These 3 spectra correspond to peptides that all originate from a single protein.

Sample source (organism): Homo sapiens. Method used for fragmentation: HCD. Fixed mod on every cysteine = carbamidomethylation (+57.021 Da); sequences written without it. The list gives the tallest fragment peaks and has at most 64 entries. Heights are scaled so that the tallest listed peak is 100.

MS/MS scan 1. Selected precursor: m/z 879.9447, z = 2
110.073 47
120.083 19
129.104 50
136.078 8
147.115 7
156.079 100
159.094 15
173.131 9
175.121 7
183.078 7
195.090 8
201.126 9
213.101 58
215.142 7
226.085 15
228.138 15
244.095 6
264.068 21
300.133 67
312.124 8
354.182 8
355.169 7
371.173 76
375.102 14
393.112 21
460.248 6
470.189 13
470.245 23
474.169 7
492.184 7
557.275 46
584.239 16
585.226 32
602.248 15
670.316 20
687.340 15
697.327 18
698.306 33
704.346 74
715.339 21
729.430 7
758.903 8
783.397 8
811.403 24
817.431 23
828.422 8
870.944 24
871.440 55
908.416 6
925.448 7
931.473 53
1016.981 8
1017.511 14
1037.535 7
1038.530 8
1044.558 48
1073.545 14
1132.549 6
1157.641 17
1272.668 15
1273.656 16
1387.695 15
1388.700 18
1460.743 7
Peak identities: immonium H (110.073) | immonium F (120.083) | y(1) (156.079) | y(2)-H2O (195.090) | y(2) (213.101) | b(2)-H2O (226.085) | internal IN (228.138) | b(2) (244.095) | y(3) (300.133) | b(3)-H2O (354.182) | b(3)-NH3 (355.169) | y(4) (371.173) | b(4)-NH3 (470.189) | y(5) (470.245) | y(6) (557.275) | b(5)-H2O (584.239) | b(5)-NH3 (585.226) | b(5) (602.248) | a(6) (687.340) | b(6)-H2O (697.327) | b(6)-NH3 (698.306) | y(7) (704.346) | b(6) (715.339) | b(7)-NH3 (811.403) | y(8) (817.431) | b(7) (828.422) | p-H2O 2+ (870.944) | p-NH3 2+ (871.440) | b(8)-NH3 (925.448) | y(9) (931.473) | b(9)-H2O (1037.535) | b(9)-NH3 (1038.530) | y(10) (1044.558) | y(11) (1157.641) | y(12) (1272.668) | y(13) (1387.695) | b(12) (1388.700)
Leading candidate: QDKDDIINIFSVASGH, 99%

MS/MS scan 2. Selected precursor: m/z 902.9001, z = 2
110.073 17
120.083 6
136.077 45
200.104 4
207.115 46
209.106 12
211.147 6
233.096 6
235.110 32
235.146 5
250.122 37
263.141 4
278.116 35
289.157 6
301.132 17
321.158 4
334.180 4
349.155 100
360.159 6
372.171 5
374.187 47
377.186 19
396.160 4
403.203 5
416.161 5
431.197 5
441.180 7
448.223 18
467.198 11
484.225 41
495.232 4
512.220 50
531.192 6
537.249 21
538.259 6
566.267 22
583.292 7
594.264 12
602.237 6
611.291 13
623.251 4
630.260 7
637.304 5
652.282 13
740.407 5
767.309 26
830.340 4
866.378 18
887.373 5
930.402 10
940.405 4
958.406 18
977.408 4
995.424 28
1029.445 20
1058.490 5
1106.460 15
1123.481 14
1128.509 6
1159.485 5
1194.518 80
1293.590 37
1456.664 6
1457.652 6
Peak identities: immonium H (110.073) | immonium F (120.083) | immonium Y (136.077) | internal AQ (200.104) | a(2) (207.115) | internal HA (209.106) | b(2) (235.110) | internal YV-CO (235.146) | internal YN-CO (250.122) | internal YV (263.141) | internal YN (278.116) | internal YH (301.132) | a(3) (321.158) | internal YVA (334.180) | b(3) (349.155) | internal YHA (372.171) | y(3) (374.187) | internal NYV (377.186) | internal DYH (416.161) | internal YNY (441.180) | internal NYVA (448.223) | a(4) (484.225) | b(4) (512.220) | internal DDYH (531.192) | y(4) (537.249) | a(5) (583.292) | b(5)-NH3 (594.264) | b(5) (611.291) | y(5) (652.282) | y(6) (767.309) | y(7) (866.378) | y(8)-H2O (977.408) | y(8) (995.424) | y(9)-NH3 (1106.460) | y(9) (1123.481) | y(10) (1194.518) | y(11) (1293.590) | y(12) (1456.664)
Leading candidate: AYNYVAQEVDDYHAF, 99%

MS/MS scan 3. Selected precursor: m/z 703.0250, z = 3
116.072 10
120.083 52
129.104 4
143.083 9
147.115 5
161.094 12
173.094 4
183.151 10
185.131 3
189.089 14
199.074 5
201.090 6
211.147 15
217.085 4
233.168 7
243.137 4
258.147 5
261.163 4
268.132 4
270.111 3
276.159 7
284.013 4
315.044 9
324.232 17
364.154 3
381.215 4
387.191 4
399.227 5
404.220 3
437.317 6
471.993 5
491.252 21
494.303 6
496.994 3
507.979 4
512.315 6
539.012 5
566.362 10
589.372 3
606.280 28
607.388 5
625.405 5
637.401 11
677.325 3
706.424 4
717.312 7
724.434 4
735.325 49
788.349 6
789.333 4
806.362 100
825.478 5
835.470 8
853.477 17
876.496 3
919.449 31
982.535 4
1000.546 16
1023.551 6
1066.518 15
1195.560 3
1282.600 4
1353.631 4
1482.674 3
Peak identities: immonium F (120.083) | y(1)-H2O (129.104) | y(1) (147.115) | a(2) (161.094) | internal EA-CO (173.094) | internal PL-CO (183.151) | internal LA (185.131) | b(2) (189.089) | internal SE-H2O (199.074) | internal EA (201.090) | internal PL (211.147) | internal SE (217.085) | internal FL-CO (233.168) | internal LE (243.137) | a(3) (258.147) | internal FL (261.163) | b(3)-H2O (268.132) | y(2) (276.159) | internal PLL (324.232) | internal SEF (364.154) | b(4)-H2O (381.215) | y(3)-NH3 (387.191) | b(4) (399.227) | y(3) (404.220) | internal PLLL (437.317) | y(4) (491.252) | b(5)-H2O (494.303) | b(5) (512.315) | internal PLLLE (566.362) | y(5) (606.280) | b(6)-H2O (607.388) | b(6) (625.405) | internal PLLLEA (637.401) | y(12) 2+ (677.325) | y(6)-H2O (717.312) | y(6) (735.325) | y(7)-H2O (788.349) | y(7)-NH3 (789.333) | y(7) (806.362) | b(8) (825.478) | y(8) (919.449) | b(10)-H2O (1023.551) | y(9) (1066.518) | y(10) (1195.560) | y(11) (1282.600) | y(12) (1353.631) | y(13) (1482.674)
Leading candidate: STPLLLEASEFLAEDSQEK, 99%

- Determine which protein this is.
  UDP-glucose:glycoprotein glucosyltransferase 1 (UGGT1, Q9NYU2).